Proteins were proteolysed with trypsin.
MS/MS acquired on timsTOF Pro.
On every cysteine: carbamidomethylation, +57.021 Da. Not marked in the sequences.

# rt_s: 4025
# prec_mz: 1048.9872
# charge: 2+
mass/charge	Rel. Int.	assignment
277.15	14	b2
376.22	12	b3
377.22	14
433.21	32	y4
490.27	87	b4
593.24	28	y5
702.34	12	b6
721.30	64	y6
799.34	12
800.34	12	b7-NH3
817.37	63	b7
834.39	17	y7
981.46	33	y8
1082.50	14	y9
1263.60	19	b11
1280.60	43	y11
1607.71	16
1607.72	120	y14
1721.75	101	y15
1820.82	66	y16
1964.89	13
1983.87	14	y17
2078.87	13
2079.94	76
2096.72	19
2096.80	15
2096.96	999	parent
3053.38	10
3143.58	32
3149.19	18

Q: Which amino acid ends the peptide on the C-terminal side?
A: R, arginine.

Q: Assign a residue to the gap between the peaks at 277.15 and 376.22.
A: Between the peaks lies a gap of 99.07, matching valine (V), for which the residue mass is 99.07.

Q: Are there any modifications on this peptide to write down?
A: No reportable modification.

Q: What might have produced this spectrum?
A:
* IYVNPDDPTTFIQCSNGR, probability 99%

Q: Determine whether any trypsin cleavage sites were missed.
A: No.

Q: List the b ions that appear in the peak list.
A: b2, b3, b4, b6, b7 and b11.

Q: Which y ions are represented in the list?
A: y4, y5, y6, y7, y8, y9, y11, y14, y15, y16 and y17.

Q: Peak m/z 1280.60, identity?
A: Ion y11 is the peak at m/z 1280.60: the last 11 residues (PTTFIQCSNGR), charge 1+.